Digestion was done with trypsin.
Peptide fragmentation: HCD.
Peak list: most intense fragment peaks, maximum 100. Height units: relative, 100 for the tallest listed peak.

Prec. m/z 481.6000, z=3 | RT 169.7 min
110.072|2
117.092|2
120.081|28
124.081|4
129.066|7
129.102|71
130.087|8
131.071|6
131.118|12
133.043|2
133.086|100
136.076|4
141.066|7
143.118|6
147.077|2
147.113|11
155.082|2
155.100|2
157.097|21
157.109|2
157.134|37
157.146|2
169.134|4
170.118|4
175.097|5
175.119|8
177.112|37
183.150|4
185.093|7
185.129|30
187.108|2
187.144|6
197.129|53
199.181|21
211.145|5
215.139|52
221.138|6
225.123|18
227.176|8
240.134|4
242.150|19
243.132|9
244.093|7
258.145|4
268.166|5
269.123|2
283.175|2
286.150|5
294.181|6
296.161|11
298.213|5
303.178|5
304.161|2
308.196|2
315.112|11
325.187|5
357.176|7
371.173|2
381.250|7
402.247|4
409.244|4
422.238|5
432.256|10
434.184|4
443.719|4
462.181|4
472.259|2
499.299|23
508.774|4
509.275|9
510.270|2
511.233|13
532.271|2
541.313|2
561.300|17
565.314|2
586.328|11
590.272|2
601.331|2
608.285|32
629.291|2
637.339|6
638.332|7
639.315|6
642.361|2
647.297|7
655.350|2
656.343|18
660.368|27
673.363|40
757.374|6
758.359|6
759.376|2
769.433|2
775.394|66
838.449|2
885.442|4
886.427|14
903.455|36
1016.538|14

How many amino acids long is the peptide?
Peptide length = 12 residues.

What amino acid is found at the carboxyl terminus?
K, lysine.

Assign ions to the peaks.
mz,ion
129.102,y1-H2O
775.394,y6
215.139,a2
903.455,y7
660.368,y5
225.123,b2-H2O
561.300,y4
886.427,y7-NH3
1016.538,y8
147.113,y1
296.161,b3-H2O
432.256,y3
243.132,b2
130.087,y1-NH3
357.176,LQD internal
298.213,LAL internal
409.244,b4-H2O
885.442,y7-H2O
508.774,y8 2+
258.145,y2-H2O
443.719,y7-NH3 2+
565.314,y9 2+
642.361,y5-H2O

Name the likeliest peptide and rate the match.
#1 ELALLQDVEREK 99%

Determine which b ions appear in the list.
b2.

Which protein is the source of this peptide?
Protein aurora borealis (BORA, Q6PGQ7), residues 417 to 428.

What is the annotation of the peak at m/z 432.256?
The peak at m/z 432.256 belongs to y3, i.e. the last 3 residues (REK), charge 1+.